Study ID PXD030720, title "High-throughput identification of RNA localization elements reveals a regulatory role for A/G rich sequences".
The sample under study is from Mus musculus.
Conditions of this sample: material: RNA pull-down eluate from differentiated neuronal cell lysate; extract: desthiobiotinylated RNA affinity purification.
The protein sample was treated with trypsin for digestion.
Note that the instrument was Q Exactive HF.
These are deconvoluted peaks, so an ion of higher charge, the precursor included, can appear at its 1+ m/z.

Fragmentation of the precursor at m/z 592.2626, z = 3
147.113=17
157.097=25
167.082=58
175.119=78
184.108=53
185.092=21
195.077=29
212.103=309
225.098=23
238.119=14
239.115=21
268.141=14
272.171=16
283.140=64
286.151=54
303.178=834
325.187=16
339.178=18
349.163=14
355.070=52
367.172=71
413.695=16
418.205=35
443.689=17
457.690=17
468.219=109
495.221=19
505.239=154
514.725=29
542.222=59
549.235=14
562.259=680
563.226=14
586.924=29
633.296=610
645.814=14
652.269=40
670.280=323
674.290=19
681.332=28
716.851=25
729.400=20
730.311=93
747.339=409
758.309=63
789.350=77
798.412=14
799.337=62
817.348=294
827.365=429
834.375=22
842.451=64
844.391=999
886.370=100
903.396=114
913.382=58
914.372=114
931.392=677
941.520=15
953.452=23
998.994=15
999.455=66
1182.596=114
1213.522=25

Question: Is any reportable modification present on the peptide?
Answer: No reportable modification.

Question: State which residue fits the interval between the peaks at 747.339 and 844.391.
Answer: Subtraction gives 97.052, which matches the residue mass of proline (P) (97.053).

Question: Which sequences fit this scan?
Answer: AASHTSDFNPNAGSDQR
Confidence: high
Runners-up: -

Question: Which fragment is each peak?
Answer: 175.119: y1+, 212.103: b3-H2O+, 225.098: int(SH), 239.115: int(HT), 283.140: int(PNA), 286.151: y2-NH3+, 303.178: y2+, 339.178: a4+, 349.163: b4-H2O+, 367.172: b4+, 413.695: y8-H2O++, 418.205: y3+, 457.690: b9-NH3++, 468.219: b5+, 505.239: y4+, 514.725: b10++, 542.222: int(PNAGSD), 562.259: y5+, 633.296: y6+, 652.269: b7-H2O+, 670.280: b7+, 730.311: y7-NH3+, 747.339: y7+, 789.350: a8+, 799.337: b8-H2O+, 817.348: b8+, 827.365: y8-NH3+, 844.391: y8+, 903.396: a9+, 913.382: b9-H2O+, 914.372: b9-NH3+, 931.392: b9+, 1213.522: b12+

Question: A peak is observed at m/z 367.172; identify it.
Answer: The identity of the m/z 367.172 peak is b4+: the first 4 residues (AASH), charge 1+.